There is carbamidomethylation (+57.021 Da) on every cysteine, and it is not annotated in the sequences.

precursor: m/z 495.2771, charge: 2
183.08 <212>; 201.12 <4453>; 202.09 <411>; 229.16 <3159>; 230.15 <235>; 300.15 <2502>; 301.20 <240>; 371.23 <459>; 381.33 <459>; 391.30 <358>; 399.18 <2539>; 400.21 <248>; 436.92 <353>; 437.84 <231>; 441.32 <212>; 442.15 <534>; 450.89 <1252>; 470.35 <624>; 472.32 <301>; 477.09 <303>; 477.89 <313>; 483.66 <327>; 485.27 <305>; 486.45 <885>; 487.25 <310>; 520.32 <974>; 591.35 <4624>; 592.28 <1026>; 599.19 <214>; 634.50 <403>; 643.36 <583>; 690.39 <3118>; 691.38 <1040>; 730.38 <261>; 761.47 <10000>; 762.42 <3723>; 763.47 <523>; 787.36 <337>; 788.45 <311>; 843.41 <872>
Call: DIAVAEMIK
Probability: 99%
Chemical formula: C43H76N10O14S
Monoisotopic mass: 988.5263 Da
Matched intensity: 83%
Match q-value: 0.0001
Labelled peaks:
201.12: a2
229.16: b2
300.15: b3
371.23: a4
391.30: y3
399.18: b4
400.21: b4 M+1
470.35: b5
486.45: prec-H2O(2+)
520.32: y4
591.35: y5
592.28: y5 M+1
599.19: b6
690.39: y6
691.38: y6 M+1
730.38: b7
761.47: y7
762.42: y7 M+1
843.41: b8

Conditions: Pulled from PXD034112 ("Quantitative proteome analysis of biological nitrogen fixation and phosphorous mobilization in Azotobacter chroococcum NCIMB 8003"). Sample details: organism: Azotobacter chroococcum; strain: NCIMB 8003; material: cells. Digestion: trypsin. For these measurements the instrument was Orbitrap Fusion and fragmentation was done by CID. Expect fragment mass errors of up to 0.5 m/z.